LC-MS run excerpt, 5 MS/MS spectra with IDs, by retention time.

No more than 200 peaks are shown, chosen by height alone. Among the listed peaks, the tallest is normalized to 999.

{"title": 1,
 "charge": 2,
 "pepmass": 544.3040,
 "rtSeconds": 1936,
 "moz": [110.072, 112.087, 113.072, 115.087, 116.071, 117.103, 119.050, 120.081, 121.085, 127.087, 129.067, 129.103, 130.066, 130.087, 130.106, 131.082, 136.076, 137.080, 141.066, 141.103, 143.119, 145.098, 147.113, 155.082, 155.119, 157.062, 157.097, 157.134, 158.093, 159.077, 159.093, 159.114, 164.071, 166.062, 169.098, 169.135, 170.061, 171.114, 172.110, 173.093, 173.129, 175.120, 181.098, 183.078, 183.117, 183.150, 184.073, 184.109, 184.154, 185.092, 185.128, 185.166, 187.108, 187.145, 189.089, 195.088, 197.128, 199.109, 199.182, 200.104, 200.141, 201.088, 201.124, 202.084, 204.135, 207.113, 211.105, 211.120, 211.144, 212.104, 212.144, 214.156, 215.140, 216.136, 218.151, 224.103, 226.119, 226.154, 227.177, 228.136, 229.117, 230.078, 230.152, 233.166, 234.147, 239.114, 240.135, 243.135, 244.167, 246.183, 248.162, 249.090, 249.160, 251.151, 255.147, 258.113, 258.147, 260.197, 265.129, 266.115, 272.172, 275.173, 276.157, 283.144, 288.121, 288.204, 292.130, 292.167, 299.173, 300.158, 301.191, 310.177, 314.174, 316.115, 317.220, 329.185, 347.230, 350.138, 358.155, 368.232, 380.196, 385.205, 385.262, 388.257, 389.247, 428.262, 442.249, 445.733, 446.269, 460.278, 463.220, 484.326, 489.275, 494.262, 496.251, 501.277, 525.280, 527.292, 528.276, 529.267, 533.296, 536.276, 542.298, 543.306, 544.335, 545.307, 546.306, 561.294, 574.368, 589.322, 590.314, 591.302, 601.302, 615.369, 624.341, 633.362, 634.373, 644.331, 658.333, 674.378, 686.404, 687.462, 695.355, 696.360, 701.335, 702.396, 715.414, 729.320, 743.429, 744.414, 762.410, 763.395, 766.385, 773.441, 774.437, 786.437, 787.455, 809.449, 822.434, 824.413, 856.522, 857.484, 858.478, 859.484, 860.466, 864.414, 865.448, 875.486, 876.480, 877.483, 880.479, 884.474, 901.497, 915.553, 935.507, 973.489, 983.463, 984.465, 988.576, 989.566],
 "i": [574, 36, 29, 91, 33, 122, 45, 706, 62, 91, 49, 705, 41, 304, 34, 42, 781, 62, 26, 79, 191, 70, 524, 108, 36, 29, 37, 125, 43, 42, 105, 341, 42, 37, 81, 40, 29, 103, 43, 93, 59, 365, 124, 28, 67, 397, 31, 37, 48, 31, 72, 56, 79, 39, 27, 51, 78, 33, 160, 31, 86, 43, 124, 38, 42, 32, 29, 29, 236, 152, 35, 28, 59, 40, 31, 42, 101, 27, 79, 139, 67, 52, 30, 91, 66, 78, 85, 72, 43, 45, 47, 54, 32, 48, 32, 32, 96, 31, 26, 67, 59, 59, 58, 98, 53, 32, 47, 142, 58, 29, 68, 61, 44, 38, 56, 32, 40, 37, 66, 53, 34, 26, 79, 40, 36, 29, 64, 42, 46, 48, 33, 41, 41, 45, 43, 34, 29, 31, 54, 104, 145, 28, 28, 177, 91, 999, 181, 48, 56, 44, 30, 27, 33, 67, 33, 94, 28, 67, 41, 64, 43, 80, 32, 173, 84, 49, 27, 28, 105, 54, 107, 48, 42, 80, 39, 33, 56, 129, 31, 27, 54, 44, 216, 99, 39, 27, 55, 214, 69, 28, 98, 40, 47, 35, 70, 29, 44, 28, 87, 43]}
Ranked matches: {"SVQALEAIEK": "90%"}
Labelled peaks: y1-H2O = 129.103; y1 = 147.113; a2 = 159.114; y1-NH3 = 130.087; y2-H2O = 258.147; b2-H2O = 169.098; y7 = 773.441; b2 = 187.108; y8-H2O^2 = 442.249; y2 = 276.157; y6 = 702.396; y4 = 460.278; y8 = 901.497; y5 = 589.322; y8-NH3 = 884.474; y3 = 389.247; y1-H2O+i = 130.106

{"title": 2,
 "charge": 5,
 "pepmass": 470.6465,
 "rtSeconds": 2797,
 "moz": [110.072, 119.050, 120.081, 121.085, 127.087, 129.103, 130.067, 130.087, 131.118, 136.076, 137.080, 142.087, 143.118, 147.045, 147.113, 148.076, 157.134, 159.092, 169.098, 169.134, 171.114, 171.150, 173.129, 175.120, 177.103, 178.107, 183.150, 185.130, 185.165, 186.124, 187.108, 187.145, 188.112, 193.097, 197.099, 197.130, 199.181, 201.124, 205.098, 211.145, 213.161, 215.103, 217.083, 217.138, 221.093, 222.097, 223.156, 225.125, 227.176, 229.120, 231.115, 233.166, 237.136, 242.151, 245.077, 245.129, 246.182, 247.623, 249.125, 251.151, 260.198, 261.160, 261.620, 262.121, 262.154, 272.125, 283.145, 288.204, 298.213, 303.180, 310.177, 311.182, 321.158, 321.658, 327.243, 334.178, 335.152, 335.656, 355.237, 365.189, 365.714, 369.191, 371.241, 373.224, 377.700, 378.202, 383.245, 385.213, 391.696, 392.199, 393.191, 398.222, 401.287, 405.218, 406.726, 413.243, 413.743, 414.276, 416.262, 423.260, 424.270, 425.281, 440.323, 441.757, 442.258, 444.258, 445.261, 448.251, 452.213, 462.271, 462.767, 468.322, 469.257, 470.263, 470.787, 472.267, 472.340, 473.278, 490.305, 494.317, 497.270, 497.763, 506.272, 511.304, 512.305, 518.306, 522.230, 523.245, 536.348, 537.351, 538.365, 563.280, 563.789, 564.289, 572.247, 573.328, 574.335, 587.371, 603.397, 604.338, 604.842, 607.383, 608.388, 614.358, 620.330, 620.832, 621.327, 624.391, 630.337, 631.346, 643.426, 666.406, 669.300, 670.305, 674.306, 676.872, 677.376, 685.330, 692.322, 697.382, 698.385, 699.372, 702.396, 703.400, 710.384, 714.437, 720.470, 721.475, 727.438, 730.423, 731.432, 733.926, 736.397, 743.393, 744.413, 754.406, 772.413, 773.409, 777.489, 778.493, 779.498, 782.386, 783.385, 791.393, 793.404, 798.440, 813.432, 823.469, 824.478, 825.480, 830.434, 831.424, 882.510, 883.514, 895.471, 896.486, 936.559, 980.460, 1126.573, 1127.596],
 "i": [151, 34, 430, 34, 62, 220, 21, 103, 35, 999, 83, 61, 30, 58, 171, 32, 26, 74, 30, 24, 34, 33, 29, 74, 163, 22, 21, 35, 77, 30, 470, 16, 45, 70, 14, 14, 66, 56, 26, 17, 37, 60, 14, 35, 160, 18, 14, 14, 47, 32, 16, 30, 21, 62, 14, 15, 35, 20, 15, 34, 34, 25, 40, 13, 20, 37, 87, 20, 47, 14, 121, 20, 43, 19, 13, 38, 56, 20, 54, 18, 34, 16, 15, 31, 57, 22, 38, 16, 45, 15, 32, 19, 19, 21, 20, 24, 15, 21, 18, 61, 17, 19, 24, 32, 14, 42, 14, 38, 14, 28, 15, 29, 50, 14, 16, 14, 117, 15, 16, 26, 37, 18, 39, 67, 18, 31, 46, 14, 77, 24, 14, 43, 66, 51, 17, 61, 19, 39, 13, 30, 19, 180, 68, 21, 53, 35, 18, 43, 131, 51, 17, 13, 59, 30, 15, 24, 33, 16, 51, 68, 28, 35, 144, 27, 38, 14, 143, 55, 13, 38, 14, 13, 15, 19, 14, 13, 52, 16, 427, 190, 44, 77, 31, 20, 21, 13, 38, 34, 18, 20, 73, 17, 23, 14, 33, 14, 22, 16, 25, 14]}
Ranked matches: {"DVPGTHEFLLLDEGKWQHVK isolated at M+1": "99%"}
Labelled peaks: a2 = 187.108; Imm-F = 120.081; y1-H2O = 129.103; y1 = 147.113; Imm-H = 110.072; y1-NH3 = 130.087; Imm-W = 159.092; y5 = 697.382; y4 = 511.304; y9^2 = 563.789; b2 = 215.103; int(PGTHEF) = 669.300; y10^2 = 620.330; y9^2+i = 564.289; int(PGTHE) = 522.230; a2+i = 188.112; y8^2 = 506.272; y3 = 383.245; y8-H2O^2 = 497.270; y2 = 246.182; y10^2+i = 620.832; Imm-F+i = 121.085; y11^2+i = 677.376; y7^2 = 441.757; int(PGTH) = 393.191; int(PGTHEF)+i = 670.305; y5+i = 698.385; y9 = 1126.573; y6^2 = 413.243; y11^2 = 676.872; y7 = 882.510; y6 = 825.480; y4+i = 512.305; y8-NH3^2 = 497.763; y6^2+i = 413.743; b5-H2O = 452.213; y7+i = 883.514; y7^2+i = 442.258; y13-NH3^2 = 798.440

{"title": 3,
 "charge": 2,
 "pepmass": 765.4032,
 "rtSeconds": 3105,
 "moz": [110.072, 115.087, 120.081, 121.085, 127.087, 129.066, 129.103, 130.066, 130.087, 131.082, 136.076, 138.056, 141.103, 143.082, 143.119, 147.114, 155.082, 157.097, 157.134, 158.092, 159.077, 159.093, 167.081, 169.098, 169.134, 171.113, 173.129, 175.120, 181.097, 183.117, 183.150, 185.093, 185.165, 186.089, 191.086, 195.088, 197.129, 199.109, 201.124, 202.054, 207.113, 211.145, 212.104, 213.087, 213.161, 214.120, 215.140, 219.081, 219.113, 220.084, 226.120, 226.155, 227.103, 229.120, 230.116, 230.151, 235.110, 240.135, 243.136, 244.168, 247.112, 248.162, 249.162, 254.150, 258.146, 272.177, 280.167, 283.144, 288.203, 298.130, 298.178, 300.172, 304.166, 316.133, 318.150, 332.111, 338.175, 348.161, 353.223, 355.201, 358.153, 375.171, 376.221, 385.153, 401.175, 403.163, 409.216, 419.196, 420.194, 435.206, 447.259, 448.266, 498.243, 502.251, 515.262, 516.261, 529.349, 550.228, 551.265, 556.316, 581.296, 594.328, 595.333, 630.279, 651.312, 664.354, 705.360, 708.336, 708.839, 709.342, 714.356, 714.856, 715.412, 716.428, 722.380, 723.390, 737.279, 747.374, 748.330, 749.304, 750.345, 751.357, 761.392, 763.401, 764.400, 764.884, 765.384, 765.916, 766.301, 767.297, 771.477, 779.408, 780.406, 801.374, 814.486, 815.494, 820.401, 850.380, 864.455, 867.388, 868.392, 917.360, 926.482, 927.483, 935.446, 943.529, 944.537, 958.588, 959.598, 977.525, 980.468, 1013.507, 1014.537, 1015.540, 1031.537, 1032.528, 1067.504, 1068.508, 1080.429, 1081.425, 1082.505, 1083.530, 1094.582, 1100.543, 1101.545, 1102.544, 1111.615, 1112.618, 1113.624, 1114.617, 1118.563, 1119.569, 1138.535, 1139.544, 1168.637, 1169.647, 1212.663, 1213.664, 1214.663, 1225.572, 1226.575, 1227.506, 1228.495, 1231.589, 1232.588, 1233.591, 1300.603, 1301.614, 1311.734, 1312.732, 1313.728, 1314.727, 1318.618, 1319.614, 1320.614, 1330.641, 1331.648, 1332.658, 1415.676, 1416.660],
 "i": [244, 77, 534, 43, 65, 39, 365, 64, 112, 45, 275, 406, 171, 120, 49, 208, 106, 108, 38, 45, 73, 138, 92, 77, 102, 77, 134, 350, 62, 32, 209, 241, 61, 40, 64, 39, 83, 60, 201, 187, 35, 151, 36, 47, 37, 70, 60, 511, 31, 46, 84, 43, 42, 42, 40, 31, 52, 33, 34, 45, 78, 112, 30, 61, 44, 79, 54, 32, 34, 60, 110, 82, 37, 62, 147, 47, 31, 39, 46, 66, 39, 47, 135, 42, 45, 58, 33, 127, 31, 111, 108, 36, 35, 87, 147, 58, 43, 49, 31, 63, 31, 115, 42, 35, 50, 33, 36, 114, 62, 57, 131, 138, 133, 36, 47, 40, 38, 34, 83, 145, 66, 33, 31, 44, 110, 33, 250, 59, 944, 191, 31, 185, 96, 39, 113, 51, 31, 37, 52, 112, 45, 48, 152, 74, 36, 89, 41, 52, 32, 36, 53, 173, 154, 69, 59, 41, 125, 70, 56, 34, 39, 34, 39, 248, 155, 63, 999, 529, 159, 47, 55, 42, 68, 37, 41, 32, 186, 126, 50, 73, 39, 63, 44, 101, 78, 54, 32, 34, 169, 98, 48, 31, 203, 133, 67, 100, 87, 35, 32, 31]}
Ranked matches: {"AM(ox)VTPAEVGEQLLR": "99%"}
Labelled peaks: y10 = 1111.615; y10+i = 1112.618; b2 = 219.081; y1 = 175.120; y11 = 1212.663; y12 = 1311.734; y10+2i = 1113.624; b3 = 318.150; y6 = 715.412; b4 = 419.196; y11+i = 1213.664; y7 = 814.486; int(VTP) = 298.178; b2-CH4SO = 155.082; y12+i = 1312.732; y8 = 943.529; b12-NH3 = 1225.572; b4-CH4SO = 355.201; a2 = 191.086; y10^2 = 556.316; b3-CH4SO = 254.150; int(VTP-H2O) = 280.167; y7+i = 815.494; y11+2i = 1214.663; y12+2i = 1313.728; b2+i = 220.084; y1-NH3 = 158.092; y4 = 529.349; y8+i = 944.537; b12-NH3+i = 1226.575; int(M(ox)VT) = 348.161; y10-NH3 = 1094.582; b5-H2O = 498.243; y2 = 288.203; y12+3i = 1314.727

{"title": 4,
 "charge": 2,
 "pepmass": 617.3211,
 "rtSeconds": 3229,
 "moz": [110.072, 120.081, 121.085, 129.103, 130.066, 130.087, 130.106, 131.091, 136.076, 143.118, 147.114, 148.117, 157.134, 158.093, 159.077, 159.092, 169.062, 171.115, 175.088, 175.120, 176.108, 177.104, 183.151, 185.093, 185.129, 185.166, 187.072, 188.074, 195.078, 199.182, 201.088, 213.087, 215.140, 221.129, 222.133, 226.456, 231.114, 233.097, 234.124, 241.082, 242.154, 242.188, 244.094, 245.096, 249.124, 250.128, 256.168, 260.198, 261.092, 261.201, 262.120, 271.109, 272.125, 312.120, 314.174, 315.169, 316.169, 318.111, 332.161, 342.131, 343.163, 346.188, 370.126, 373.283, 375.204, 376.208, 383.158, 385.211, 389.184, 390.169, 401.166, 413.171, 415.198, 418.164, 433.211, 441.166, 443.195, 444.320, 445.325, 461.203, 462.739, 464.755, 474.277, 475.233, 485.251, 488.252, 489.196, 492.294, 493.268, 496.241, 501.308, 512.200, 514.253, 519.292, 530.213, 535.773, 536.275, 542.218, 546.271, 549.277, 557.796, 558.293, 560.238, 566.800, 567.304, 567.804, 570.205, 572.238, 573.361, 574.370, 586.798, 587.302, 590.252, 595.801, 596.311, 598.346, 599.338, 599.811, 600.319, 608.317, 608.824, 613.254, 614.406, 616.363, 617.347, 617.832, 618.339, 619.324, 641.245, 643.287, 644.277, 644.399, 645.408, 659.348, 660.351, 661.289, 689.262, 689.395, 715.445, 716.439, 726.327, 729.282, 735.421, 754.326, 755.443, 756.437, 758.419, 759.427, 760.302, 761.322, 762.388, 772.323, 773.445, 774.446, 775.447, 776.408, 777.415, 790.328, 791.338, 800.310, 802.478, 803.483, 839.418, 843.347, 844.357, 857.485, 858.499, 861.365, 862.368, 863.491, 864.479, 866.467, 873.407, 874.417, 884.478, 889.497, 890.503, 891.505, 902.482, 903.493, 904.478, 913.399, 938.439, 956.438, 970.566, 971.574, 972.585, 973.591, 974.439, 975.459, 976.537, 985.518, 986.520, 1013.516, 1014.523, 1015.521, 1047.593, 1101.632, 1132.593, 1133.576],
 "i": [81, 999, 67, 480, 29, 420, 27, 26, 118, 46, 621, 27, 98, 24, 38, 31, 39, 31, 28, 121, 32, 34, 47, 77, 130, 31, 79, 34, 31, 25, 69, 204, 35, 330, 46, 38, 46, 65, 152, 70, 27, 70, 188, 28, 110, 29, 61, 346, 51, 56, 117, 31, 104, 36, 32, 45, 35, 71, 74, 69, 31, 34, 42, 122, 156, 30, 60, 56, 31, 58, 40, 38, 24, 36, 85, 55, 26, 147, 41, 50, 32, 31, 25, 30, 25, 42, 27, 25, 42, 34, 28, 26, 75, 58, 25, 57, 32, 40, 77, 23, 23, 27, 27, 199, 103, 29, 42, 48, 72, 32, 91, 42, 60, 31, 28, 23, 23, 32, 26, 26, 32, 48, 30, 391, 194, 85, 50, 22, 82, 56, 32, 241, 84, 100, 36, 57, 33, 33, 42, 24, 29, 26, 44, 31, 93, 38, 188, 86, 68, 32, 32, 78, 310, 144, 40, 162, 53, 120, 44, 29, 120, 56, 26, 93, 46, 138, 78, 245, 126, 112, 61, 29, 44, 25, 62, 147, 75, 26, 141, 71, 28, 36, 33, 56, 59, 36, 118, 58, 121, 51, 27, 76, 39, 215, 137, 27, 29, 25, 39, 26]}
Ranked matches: {"TFT(-h2o)EEAEALLK": "85%"}
Labelled peaks: Imm-F = 120.081; y1 = 147.114; y1-H2O = 129.103; y1-NH3 = 130.087; y2 = 260.198; a2 = 221.129; y7 = 773.445; b8 = 861.365; y6 = 644.399; int(T(-h2o)E) = 213.087; y10^2 = 566.800; y4 = 444.320; y7+i = 774.446; y8 = 902.482; int(AL) = 185.129; b8+i = 862.368; y3 = 373.283; b9 = 974.439; b7 = 790.328; b2 = 249.124; int(AEA) = 272.125; y10^2+i = 567.304; int(AL-CO) = 157.134; b8-H2O = 843.347; a4 = 433.211; y6+i = 645.408; b7-H2O = 772.323; int(T(-h2o)E-CO) = 185.093; y9 = 985.518; b3 = 332.161; y5 = 573.361; y8+i = 903.493; y2-H2O = 242.188; int(T(-h2o)EE) = 342.131; int(EA) = 201.088; Imm-F+i = 121.085; y8-H2O = 884.478; b5 = 590.252; b6 = 661.289; y2+i = 261.201; int(AEAL) = 385.211; b9-H2O = 956.438; b4 = 461.203; b5-H2O = 572.238; b8-H2O+i = 844.357; a2+i = 222.133; b2-H2O = 231.114; b7+i = 791.338; y9^2 = 493.268; y4+i = 445.325; int(EAEA) = 401.166; y7+2i = 775.447; y10 = 1132.593; y9+i = 986.520; int(T(-h2o)EEA) = 413.171; y5+i = 574.370; precursor-H2O^2+i = 608.824; int(EAL) = 314.174; int(T(-h2o)E-H2O) = 195.078; y10^2+2i = 567.804; b2+i = 250.128; int(FT(-h2o)EE) = 489.196; y1+i = 148.117; y1-H2O+i = 130.106; y10-NH3^2 = 558.293; b4-H2O = 443.195; y1-NH3+i = 131.091; precursor-H2O^2 = 608.317; y10-H2O^2 = 557.796

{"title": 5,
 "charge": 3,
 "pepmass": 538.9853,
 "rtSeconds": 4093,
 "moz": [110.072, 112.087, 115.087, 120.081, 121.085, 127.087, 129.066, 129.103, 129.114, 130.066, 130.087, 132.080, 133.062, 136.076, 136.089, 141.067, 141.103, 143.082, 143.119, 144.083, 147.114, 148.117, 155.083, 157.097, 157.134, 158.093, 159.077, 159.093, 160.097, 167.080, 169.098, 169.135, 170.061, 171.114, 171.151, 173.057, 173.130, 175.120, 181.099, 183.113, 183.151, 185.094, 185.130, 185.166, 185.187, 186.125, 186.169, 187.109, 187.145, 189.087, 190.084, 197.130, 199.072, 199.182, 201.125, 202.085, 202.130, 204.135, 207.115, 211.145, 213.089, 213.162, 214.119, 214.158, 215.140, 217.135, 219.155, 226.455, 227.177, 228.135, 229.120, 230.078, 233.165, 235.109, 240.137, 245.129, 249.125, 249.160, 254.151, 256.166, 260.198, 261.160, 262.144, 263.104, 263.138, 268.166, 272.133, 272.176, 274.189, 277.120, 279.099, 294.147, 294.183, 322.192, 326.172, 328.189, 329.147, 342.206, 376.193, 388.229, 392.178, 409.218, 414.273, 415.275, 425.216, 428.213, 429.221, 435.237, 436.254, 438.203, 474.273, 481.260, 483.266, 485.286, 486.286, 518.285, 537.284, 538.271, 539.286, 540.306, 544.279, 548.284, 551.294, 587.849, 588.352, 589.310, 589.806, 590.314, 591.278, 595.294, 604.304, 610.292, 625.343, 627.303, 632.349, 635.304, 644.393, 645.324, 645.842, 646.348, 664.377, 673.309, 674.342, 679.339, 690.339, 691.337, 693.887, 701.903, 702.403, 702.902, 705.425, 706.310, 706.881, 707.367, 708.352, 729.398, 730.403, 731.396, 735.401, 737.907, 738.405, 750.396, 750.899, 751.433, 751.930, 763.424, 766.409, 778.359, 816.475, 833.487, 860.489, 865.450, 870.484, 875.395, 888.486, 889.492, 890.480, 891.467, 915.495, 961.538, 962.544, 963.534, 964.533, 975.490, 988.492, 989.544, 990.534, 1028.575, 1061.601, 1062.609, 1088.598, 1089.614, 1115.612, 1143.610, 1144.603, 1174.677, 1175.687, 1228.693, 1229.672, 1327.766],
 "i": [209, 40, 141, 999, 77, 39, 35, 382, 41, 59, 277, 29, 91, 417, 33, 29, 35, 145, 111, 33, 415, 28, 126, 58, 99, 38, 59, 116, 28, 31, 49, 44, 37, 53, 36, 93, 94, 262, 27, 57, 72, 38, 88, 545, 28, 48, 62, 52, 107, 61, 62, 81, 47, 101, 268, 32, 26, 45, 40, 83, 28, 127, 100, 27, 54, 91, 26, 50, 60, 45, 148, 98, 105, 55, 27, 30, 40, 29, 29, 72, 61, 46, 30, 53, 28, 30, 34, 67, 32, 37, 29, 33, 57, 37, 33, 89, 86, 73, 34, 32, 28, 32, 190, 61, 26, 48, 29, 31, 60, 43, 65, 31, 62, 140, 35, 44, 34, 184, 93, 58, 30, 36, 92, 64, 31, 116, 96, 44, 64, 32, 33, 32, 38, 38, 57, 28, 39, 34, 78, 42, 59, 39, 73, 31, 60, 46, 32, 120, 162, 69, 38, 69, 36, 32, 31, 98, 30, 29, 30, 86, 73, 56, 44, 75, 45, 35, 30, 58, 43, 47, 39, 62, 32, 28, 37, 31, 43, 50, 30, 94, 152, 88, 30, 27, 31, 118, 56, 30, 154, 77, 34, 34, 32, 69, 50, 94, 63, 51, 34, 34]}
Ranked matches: {"IVDILVEQGIVPGIK plus a sodium ion in place of a proton (+21.982 Da), site not determined": "90%"}
Labelled peaks: a2 = 185.166; y1 = 147.114; y1-H2O = 129.103; y1-NH3 = 130.087; y4 = 414.273; y13^2+i = 702.403; y10 = 1061.601; y9 = 962.544; b2 = 213.162; y13^2 = 701.903; b9 = 989.544; a9 = 961.538; y11 = 1174.677; b3 = 328.189; y10+i = 1062.609; y14^2 = 751.433; int(DIL) = 342.206; y13^2+2i = 702.902; y11^2 = 587.849; y11+i = 1175.687; a2+i = 186.169; y4+i = 415.275; y2 = 260.198; y14^2+i = 751.930; y12^2 = 644.393; y11^2+i = 588.352; b8-NH3 = 915.495; int(PGI) = 268.166; int(VPG) = 254.151; y1+i = 148.117

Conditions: Protease: trypsin. Peptides were fragmented with HCD.